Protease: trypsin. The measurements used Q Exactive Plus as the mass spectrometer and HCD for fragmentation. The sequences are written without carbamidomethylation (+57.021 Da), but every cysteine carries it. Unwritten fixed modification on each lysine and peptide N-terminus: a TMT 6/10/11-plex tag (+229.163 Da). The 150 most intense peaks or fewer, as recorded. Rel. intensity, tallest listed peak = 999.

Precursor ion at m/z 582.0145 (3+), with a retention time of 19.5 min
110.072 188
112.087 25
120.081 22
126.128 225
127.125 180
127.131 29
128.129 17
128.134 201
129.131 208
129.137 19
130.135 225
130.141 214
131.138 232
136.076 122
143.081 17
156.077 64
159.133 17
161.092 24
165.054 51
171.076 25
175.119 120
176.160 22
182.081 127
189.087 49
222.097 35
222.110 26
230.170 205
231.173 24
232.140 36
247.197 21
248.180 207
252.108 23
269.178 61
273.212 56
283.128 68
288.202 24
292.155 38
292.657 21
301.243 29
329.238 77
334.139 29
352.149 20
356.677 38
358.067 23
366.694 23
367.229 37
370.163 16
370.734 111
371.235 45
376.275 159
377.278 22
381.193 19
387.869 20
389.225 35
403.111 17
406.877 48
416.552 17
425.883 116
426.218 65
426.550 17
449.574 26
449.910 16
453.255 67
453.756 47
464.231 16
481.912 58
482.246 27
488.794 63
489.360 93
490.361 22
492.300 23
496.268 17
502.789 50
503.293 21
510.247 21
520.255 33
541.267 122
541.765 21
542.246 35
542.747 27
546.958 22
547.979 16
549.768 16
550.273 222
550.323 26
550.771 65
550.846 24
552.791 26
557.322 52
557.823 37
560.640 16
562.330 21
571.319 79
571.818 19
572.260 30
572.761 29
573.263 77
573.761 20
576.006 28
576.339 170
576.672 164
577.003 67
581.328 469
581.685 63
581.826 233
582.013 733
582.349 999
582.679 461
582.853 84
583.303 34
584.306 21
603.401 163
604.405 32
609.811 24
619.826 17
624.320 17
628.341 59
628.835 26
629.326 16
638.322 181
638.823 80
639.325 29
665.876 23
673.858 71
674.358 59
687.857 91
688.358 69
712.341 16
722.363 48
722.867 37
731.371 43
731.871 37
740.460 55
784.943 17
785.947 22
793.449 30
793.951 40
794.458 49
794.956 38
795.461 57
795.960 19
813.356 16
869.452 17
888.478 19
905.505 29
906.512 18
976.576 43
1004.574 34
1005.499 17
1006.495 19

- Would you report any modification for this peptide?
  The answer is no.

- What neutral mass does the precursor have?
  It is 1743.022 Da, since (m/z − 1.00728) × 3 gives that value.

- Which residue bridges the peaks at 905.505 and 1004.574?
  Difference 99.069, in line with valine (V) (residue mass 99.068).

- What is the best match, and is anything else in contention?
  #1 RYVEQVHNLK: very high

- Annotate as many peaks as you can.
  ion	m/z
immonium H	110.072
immonium R-NH3	112.087
reporter	126.128
reporter	127.125
reporter	127.131
reporter	128.129
reporter	128.134
reporter	129.131
reporter	129.137
reporter	130.135
reporter	130.141
reporter	131.138
immonium Y	136.076
intact tag	230.170
intact tag isotope	231.173
y4++	370.734
y4++ isotope	371.235
y1	376.275
y1 isotope	377.278
b4++	389.225
b5++	453.255
b5++ isotope	453.756
y2	489.360
y2 isotope	490.361
b6++	502.789
b6++ isotope	503.293
b7++	571.319
b7++ isotope	571.818
parent-H2O+++	576.006
parent-NH3+++	576.339
parent-NH3+++ isotope	576.672
parent-NH3+++ 2nd isotope	577.003
parent+++	582.013
parent+++ isotope	582.349
parent+++ 2nd isotope	582.679
y3	603.401
y3 isotope	604.405
b8-NH3++	619.826
b8++	628.341
y4	740.460
b5-NH3	888.478
b5	905.505
b5 isotope	906.512
a6	976.576
b6	1004.574

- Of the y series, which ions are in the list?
  y1, y2, y3 and y4.

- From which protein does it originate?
  Phosphoenolpyruvate synthase (DQK91_06945, A0A6P1ZK04), residues 945 to 954.

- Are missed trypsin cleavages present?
  1, C-terminal to R1.

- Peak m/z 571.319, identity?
  m/z 571.319 is labelled b7++, which refers to the first 7 residues (RYVEQVH), charge 2+.